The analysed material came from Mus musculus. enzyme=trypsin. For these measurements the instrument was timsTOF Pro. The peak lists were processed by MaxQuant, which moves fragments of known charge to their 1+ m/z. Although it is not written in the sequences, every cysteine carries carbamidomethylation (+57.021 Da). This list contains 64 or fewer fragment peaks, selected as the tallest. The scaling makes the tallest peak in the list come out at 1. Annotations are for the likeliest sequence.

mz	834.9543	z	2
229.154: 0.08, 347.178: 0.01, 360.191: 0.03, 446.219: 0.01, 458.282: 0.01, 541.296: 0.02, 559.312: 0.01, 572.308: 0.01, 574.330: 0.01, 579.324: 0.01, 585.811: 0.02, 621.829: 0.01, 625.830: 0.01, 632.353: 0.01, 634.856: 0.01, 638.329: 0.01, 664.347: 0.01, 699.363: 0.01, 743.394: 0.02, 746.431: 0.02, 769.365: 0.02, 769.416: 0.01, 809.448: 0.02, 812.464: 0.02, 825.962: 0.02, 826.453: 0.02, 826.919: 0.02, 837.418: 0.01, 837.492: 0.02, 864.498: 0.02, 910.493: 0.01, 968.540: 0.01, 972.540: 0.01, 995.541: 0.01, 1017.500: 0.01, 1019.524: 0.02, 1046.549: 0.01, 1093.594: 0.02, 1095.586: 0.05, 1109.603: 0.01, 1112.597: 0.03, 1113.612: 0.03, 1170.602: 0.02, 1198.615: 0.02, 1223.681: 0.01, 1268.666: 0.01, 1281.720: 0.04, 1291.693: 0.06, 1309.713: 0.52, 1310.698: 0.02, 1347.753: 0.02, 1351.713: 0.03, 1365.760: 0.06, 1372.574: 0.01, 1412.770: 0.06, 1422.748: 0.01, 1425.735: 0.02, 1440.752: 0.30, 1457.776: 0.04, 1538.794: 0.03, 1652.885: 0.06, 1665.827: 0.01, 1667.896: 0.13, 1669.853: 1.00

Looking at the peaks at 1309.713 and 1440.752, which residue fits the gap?
The gap equals 131.039 and corresponds to methionine (M), which has a residue mass of 131.040.

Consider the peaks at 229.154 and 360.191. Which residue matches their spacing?
Gap of 131.037 observed, consistent with residue mass 131.040 for methionine (M).

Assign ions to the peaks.
y2 +PL	229.154
y3 +M	360.191
y4 +K[hydroxyisobutyryl]	574.330
y10	1223.681
b5	446.219
b6 +L	559.312
b8 +LH	809.448
b9 +T	910.493
b11 +GQ	1095.586
b12 +K[hydroxyisobutyryl]	1309.713
b13 +M	1440.752
b14^2+ +P	769.416
b6-H2O	541.296
b12-H2O	1291.693
b13-H2O	1422.748
a12	1281.720
p-H2O^2+	825.962
p-NH3^2+	826.453

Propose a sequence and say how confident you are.
TASSVLLHTGQK[hydroxyisobutyryl]MPL
P(correct): 0.90
Could also be: none close

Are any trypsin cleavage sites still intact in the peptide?
None.